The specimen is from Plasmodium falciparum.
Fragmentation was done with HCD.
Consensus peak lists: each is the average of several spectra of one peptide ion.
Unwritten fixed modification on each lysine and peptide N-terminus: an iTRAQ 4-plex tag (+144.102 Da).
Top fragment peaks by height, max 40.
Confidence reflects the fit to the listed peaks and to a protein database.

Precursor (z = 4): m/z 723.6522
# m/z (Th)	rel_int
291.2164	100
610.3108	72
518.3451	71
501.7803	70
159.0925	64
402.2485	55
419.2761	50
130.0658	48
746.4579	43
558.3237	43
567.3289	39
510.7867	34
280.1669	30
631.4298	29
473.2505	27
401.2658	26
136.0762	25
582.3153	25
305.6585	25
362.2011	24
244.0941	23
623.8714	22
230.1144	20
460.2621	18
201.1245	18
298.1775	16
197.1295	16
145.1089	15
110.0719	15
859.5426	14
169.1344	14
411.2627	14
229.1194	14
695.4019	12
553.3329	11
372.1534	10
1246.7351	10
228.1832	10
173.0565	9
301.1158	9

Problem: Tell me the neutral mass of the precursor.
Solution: The expression (m/z − 1.00728) × 4 evaluates to 2890.580 Da.

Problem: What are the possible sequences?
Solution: DVNHLPVTLLWTQAGDQLDIVQK 0.99

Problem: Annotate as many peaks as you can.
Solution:
* 291.22 = y1
* 610.31 = b4
* 518.35 = y3
* 501.78 = b8-H2O 2+
* 159.09 = immonium W
* 402.25 = y2-NH3
* 419.28 = y2
* 746.46 = y5
* 558.32 = b9-H2O 2+
* 567.33 = b9 2+
* 510.79 = b8 2+
* 280.17 = int. PVT-H2O
* 631.43 = y4
* 473.25 = b3
* 401.27 = y2-H2O
* 582.32 = a4
* 305.66 = b4 2+
* 362.20 = b5 2+
* 244.09 = int. DQ
* 623.87 = b10 2+
* 230.11 = int. TQ
* 460.26 = b7 2+
* 201.12 = int. VT
* 298.18 = int. PVT
* 197.13 = int. PV
* 145.11 = intact tag
* 110.07 = immonium H
* 859.54 = y6
* 169.13 = int. PV-CO
* 411.26 = int. LPVT
* 229.12 = int. LD
* 372.15 = int. QAGD
* 1246.74 = b10
* 173.06 = int. GD
* 301.12 = int. GDQ

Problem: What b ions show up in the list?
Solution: b3, b4, b5, b7, b8, b9 and b10.